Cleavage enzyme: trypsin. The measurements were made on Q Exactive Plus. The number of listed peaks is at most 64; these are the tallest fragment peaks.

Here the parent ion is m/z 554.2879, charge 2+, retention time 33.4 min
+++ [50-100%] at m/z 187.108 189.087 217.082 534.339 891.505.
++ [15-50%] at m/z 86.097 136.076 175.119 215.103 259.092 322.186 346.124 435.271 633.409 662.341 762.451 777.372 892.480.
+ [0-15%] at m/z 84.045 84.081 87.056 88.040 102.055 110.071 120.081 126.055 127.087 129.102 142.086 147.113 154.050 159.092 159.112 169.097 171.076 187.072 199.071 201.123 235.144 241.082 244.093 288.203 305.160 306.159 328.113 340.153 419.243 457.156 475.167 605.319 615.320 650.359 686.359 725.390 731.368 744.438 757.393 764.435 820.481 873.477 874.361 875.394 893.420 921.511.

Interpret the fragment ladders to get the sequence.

The precursor m/z of 554.2879 at charge 2+ translates to a neutral mass of 1106.561 Da.

y series, C-terminal residue first, counted from water plus a proton (19.018):
y1 175.119: +156.101 = R
y2 322.186: +147.067 = F
y3 435.271: +113.085 = L/I
y4 534.339: +99.068 = V
y5 633.409: +99.070 = V
y6 762.451: +129.042 = E
Taking the last y ion from MH+ leaves 345.12 = a stretch of undetermined residues

Starting from a proton (1.007), the b series reads from the N-terminus:
b2 217.082: +216.075 = a gap, perhaps D + T, or E + S
b3 346.124: +129.042 = E
b4 475.167: +129.043 = E

So far the sequence reads <gap 216.075>EEVVLFR, with masses in place of the unread parts. L is written for L/I.

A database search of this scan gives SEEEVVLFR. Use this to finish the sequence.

216.075 = SE (calculated 216.075)
Total: 1106.561 Da calculated, 1106.561 Da from the precursor.

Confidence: 99%
Assigned peaks: [(84.045, "imm E-H2O"), (86.097, "imm L/I"), (102.055, "imm E"), (120.081, "imm F"), (175.119, "y1+"), (189.087, "a2+"), (199.071, "b2-H2O+"), (217.082, "b2+"), (241.082, "internal-EE-H2O"), (259.092, "internal-EE"), (305.160, "y2-NH3+"), (322.186, "y2+"), (328.113, "b3-H2O+"), (346.124, "b3+"), (435.271, "y3+"), (457.156, "b4-H2O+"), (475.167, "b4+"), (534.339, "y4+"), (633.409, "y5+"), (744.438, "y6-H2O+"), (762.451, "y6+"), (873.477, "y7-H2O+")]